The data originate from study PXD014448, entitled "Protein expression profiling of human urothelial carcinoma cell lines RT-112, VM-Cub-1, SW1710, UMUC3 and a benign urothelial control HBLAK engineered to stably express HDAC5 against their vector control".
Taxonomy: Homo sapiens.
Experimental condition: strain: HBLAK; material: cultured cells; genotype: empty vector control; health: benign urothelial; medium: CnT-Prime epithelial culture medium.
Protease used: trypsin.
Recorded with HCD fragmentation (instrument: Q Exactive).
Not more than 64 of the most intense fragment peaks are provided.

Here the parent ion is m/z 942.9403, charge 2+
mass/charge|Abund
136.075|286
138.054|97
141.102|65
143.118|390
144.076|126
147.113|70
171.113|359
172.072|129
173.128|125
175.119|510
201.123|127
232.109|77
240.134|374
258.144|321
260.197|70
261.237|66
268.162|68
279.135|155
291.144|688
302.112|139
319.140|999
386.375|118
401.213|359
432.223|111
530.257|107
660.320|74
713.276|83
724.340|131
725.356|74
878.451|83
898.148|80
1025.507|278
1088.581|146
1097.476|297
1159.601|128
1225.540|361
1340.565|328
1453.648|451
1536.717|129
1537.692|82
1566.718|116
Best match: [+57.0215]-NFILDQC[+57.0215]NVYNSGQR
Conf.: more likely than not
Other contenders: none in contention
Neutral mass: 1883.866 Da
Peak annotations: [(136.075, "Imm-Y"), (144.076, "a1"), (172.072, "b1"), (175.119, "y1"), (291.144, "a2"), (302.112, "b2-NH3"), (319.140, "b2"), (432.223, "b3"), (724.340, "y6"), (1097.476, "y9"), (1225.540, "y10"), (1340.565, "y11"), (1453.648, "y12"), (1566.718, "y13")]